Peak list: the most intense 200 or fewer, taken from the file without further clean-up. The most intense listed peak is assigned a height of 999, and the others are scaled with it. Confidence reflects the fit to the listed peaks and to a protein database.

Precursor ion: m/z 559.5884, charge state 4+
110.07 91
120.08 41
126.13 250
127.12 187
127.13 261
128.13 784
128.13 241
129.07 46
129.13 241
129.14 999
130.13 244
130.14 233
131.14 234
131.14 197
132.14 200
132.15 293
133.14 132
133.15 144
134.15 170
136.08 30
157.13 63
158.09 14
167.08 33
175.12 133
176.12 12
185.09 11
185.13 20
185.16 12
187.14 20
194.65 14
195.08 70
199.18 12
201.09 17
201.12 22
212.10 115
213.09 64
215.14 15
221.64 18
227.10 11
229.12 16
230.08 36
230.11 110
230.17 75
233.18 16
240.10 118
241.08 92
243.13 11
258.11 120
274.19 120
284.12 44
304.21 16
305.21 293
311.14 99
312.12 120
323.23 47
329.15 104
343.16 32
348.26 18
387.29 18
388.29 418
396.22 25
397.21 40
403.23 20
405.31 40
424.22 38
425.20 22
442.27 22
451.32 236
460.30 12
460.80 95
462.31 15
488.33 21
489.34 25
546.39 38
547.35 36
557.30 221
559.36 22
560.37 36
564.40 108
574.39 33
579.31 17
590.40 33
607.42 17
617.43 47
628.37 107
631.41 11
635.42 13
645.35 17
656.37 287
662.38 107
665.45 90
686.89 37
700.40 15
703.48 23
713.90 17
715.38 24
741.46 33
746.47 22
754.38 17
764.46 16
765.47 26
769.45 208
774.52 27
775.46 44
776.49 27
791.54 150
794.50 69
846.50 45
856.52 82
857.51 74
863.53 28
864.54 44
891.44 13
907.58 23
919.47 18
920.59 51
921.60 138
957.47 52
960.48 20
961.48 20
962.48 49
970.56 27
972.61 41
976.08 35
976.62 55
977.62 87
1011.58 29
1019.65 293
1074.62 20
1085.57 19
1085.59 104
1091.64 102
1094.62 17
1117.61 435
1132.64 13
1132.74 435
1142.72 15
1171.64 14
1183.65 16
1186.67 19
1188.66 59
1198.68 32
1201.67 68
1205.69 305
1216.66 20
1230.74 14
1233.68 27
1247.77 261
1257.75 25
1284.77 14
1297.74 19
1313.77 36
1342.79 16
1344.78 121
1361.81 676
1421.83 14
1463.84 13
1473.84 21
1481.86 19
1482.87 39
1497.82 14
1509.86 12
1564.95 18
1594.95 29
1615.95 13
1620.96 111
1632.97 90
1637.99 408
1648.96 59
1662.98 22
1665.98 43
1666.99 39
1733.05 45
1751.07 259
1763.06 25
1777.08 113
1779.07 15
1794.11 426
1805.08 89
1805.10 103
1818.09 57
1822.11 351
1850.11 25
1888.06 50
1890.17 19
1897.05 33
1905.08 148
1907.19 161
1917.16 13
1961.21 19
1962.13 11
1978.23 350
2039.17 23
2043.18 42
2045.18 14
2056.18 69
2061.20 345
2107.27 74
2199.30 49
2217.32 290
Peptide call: QEALK(+304.21)NDLVEALK(+304.21)R (99%)
Modifications: a TMTpro tag on K5 and a TMTpro tag on K13
Matched intensity: 56%
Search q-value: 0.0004
Protein match: F-actin-capping protein subunit beta (Capzb, Q5XI32)
Residues: 255-268
Protein's organism: Rattus norvegicus
Order not fixed by the main ion series: A11-L12
Ions assigned: 126.13 (tag reporter), 127.12 (tag reporter), 127.13 (tag reporter), 128.13 (tag reporter), 128.13 (tag reporter), 129.13 (tag reporter), 129.14 (tag reporter), 130.13 (tag reporter), 130.14 (tag reporter), 131.14 (tag reporter), 131.14 (tag reporter), 132.14 (tag reporter), 132.15 (tag reporter), 133.14 (tag reporter), 133.15 (tag reporter), 134.15 (tag reporter), 157.13 (int AL-CO), 158.09 (y1-NH3), 175.12 (y1), 176.12 (y1 13C), 185.13 (int AL), 201.09 (int EA), 201.12 (int DL-CO), 229.12 (int DL), 230.08 (int ND), 230.11 (a2), 240.10 (b2-H2O), 241.08 (b2-NH3), 258.11 (b2), 304.21 (y2²⁺), 305.21 (cleaved tag), 311.14 (b3-H2O), 312.12 (b3-NH3), 329.15 (b3), 343.16 (int NDL), 424.22 (b4-H2O), 425.20 (b4-NH3), 460.80 (y5²⁺), 546.39 (int LK(+304.21)), 547.35 (int K(+304.21)N), 590.40 (y2-NH3), 607.42 (y2), 617.43 (int ALK(+304.21)), 662.38 (int K(+304.21)ND), 703.48 (y3-NH3), 713.90 (b10-H2O²⁺), 746.47 (int EALK(+304.21)), 774.52 (y4-NH3), 775.46 (int LK(+304.21)ND), 791.54 (y4), 856.52 (b5-H2O), 857.51 (b5-NH3), 920.59 (y5), 970.56 (b6-H2O), 1019.65 (y6), 1085.59 (b7-H2O), 1132.74 (y7), 1198.68 (b8-H2O), 1230.74 (y8-NH3), 1247.77 (y8), 1297.74 (b9-H2O), 1344.78 (y9-NH3), 1361.81 (y9), 1497.82 (b11-H2O), 1777.08 (y10-NH3), 1794.11 (y10), 1890.17 (y11-NH3), 1907.19 (y11), 1961.21 (y12-NH3), 1978.23 (y12), 2107.27 (y13)

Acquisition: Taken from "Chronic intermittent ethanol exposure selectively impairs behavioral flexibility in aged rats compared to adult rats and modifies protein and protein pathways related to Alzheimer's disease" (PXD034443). Origin (species): Rattus norvegicus. Experimental condition: material: hippocampus; time: young adult (8 weeks old at start); tmt mix: ethanol gavage and water gavage rats; fraction: 4. The digest was prepared with trypsin. Data were collected on Q Exactive HF.